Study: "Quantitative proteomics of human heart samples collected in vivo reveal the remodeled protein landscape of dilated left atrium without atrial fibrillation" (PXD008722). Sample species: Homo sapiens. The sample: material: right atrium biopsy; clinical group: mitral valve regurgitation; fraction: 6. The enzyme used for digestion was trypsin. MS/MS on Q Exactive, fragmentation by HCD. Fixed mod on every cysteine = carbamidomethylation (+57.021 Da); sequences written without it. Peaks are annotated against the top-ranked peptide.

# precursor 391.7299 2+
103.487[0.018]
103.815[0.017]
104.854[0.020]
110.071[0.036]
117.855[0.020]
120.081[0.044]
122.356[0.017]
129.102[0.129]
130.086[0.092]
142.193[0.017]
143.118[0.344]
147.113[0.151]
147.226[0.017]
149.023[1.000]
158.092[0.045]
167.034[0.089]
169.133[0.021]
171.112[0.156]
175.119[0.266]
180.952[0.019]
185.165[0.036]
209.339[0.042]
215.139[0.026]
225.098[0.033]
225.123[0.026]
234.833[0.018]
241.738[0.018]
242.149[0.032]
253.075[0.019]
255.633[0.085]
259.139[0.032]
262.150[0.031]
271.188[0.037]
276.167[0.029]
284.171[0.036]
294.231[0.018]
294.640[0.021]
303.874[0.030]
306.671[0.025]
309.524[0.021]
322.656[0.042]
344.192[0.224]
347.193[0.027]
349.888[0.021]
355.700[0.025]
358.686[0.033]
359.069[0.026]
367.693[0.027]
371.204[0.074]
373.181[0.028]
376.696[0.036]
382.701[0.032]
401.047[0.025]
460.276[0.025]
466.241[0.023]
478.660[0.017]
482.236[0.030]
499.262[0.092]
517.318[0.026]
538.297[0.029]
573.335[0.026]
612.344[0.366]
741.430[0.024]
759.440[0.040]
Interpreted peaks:
* 147.113 = y1 +K
* 284.171 = y2 +H
* 371.204 = y3 +S
* 499.262 = y4 +Q
* 612.344 = y5 +L
* 171.112 = b2 +AV
* 129.102 = y1-H2O
* 130.086 = y1-NH3
* 482.236 = y4-NH3
* 143.118 = a2
* 466.241 = LQSH internal
* 110.071 = imm H
Interpretation: AVLQSHK (almost certain, 98%)
Modified residues: none; Monoisotopic mass: 781.4446 Da; Precursor error: +0.8 ppm; Explained intensity: 34%; Bonds covered: 5 of 6; Protein: Tudor domain-containing protein 7 (TDRD7, Q8NHU6); Order not shown by the fragments: A1-V2